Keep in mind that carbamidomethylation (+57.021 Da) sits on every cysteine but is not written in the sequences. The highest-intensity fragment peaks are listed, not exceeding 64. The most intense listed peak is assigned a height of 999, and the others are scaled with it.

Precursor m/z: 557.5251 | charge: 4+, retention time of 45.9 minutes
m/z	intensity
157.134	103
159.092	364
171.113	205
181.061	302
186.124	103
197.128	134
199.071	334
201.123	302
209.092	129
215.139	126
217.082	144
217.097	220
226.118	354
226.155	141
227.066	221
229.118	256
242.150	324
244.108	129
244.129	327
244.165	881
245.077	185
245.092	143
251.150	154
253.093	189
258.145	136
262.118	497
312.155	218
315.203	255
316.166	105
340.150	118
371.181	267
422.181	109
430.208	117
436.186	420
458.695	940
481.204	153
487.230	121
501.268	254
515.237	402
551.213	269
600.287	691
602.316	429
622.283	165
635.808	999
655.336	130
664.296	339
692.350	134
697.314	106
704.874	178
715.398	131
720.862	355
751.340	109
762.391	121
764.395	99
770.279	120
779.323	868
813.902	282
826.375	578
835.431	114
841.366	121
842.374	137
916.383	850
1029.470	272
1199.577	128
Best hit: EDIDKWGLAGLLHDIDCEK, 99%
Molecular formula: C97H151N25O33S
Precursor error: +3.9 ppm
Share of listed intensity explained: 62%
Backbone bonds with an ion: 12 of 18
Protein: Metal dependent phosphohydrolase (Cthe_0145, A3DBQ7)
Organism: Acetivibrio thermocellus
Neutral mass: 2226.071 Da
Stretches of unproven order: E1-D2, I3-K5, G10-L11, C17-K19
Marked peaks: {"635.81": "y11++", "458.70": "y7++", "779.32": "y6", "916.38": "y7", "600.29": "y10++", "826.38": "b7-H2O", "436.19": "y3", "515.24": "y8++", "159.09": "W immonium", "720.86": "y13++", "664.30": "y5", "244.13": "DK internal", "242.15": "GLA internal", "201.12": "DI-CO internal", "813.90": "y14++", "1029.47": "y8", "551.21": "y4", "229.12": "DI internal", "227.07": "b2-H2O", "171.11": "GL internal", "253.09": "HD internal", "245.08": "b2", "251.15": "LH internal", "481.20": "HDID internal", "217.08": "a2", "258.15": "y2-H2O", "692.35": "y12++", "244.11": "WG internal", "1199.58": "y10", "487.23": "DKWG internal", "340.15": "b3-H2O", "430.21": "DKW internal"}

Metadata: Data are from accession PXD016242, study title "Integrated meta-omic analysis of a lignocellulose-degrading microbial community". Sample details: organism: SEM1b microbial consortium (Ruminiclostridium thermocellum, Coprothermobacter proteolyticus, Methanothermobacter thermautotrophicus and others); material: cells from culture; medium: spruce cellulose medium; time: 13 h. Protease for the digest: trypsin. How were the spectra acquired? On Q Exactive, using HCD.